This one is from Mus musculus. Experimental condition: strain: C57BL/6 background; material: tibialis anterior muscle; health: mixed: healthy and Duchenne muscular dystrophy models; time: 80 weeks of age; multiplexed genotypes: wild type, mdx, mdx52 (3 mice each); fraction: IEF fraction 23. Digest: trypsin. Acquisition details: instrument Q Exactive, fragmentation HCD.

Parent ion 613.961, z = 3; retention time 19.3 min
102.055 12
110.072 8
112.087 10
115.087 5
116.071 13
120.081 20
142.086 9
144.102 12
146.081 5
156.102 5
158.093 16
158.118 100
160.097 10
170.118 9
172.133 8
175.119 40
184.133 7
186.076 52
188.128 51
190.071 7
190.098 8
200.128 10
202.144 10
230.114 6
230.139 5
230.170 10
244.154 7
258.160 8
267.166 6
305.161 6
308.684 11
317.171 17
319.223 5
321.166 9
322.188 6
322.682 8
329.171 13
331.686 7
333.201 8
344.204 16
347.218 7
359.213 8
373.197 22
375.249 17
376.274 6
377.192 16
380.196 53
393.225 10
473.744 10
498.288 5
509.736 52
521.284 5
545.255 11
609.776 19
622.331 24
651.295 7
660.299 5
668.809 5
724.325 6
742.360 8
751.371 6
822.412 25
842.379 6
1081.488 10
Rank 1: [TMT6plex]-EREDSGDAETQAFR (prob. 0.99)
PTMs: a TMT 6/10/11-plex tag on the N-terminus
Monoisotopic mass: 1838.8598 Da
Matched intensity: 43%
Bonds covered: 11 of 13
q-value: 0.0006
Protein match: Bromodomain-containing protein 7 (Brd7, O88665)
Stretches of unproven order: S5-D7
Fragment matches:
102.055 immonium E
112.087 immonium R-NH3
120.081 immonium F
158.093 y1-NH3
175.119 y1
230.170 whole tag
258.160 b2++
305.161 y2-NH3
322.188 y2
322.682 b3++
359.213 b1
380.196 b4++
393.225 y3
498.288 b2-NH3
509.736 b7++
521.284 y4
545.255 b8++
609.776 b9++
622.331 y5
651.295 b10-H2O++
660.299 b10++
724.325 b11++
742.360 b4-NH3
751.371 y6
822.412 y7
1081.488 y10